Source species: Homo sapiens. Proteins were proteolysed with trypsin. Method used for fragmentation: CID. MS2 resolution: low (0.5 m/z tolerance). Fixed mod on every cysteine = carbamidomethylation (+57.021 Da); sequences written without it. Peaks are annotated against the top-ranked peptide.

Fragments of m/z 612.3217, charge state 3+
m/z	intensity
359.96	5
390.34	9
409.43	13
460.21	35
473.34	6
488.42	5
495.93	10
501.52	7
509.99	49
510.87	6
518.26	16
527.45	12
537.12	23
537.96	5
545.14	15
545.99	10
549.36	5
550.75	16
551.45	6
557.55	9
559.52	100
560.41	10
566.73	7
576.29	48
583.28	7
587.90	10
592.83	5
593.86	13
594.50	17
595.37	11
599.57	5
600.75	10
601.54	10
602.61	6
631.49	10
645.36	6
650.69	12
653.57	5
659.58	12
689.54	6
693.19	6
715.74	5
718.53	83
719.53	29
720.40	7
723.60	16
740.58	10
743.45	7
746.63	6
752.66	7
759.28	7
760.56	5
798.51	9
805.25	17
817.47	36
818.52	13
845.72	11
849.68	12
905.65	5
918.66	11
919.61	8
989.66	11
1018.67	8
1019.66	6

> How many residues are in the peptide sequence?
It has 17 residues.

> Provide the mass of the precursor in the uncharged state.
A neutral mass of 1833.943 Da follows from (m/z − 1.00728) × 3.

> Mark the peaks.
y3: 390.34
y4: 518.26
y5: 631.49
y6: 718.53
y7: 817.47
y7^2: 409.43
y10^2: 551.45
y12^2: 653.57
b4: 473.34
b10: 1018.67
b10^2: 509.99
b11^2: 559.52
b13^2: 659.58
b14^2: 723.60
b12-H2O^2: 593.86
y6 isotope: 719.53
b10 isotope: 1019.66

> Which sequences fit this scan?
KACIGFGGNLVSIQNEK (confident, 99%)

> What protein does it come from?
Macrophage mannose receptor 1 (MRC1, P22897), residues 975 to 991.

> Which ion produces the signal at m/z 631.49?
m/z 631.49 is assigned as y5, that is, the last 5 residues (IQNEK), charge 1+.

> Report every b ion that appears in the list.
b4, b10, b11, b13 and b14.